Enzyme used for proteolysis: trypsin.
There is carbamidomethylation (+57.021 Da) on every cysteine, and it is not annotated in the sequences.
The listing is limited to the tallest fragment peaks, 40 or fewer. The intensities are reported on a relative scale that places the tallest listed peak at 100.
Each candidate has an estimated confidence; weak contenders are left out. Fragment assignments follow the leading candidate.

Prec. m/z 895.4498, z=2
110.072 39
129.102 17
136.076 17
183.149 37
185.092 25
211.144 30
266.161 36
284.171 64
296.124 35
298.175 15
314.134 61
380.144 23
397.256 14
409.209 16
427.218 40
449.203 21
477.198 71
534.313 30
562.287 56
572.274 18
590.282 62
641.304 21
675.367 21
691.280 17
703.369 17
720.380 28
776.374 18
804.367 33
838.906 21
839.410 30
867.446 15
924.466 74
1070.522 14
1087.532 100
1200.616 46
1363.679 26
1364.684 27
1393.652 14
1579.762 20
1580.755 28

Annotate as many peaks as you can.
1087.532 (y9); 924.466 (y8); 477.198 (int. PSEY); 284.171 (y2); 590.282 (b5); 314.134 (int. PSE); 562.287 (a5); 1200.616 (y10); 427.218 (b4); 110.072 (imm(H)); 183.149 (a2); 266.161 (y2-H2O); 296.124 (int. PSE-H2O); 839.410 (y14++ iso1); 211.144 (b2); 534.313 (y4); 720.380 (y6); 1580.755 (y13 iso1); 1364.684 (y11 iso1); 1363.679 (y11); 185.092 (int. PS); 380.144 (int. SEY); 675.367 (a6); 838.906 (y14++); 1579.762 (y13); 572.274 (b5-H2O); 136.076 (imm(Y)); 129.102 (y1-H2O); 703.369 (b6); 409.209 (b4-H2O); 298.175 (b3); 867.446 (y7); 1070.522 (b9); 397.256 (y3); 1393.652 (b12)

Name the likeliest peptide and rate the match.
LPSEYIYGFGEHIHK [0.99]

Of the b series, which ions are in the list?
b2, b3, b4, b5, b6, b9 and b12.

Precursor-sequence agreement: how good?
Calculation gives m/z 895.4490, hence an error of +0.9 ppm.

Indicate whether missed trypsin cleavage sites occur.
None present.

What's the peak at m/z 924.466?
The ion y8 gives the peak at m/z 924.466; it corresponds to the last 8 residues (GFGEHIHK), charge 1+.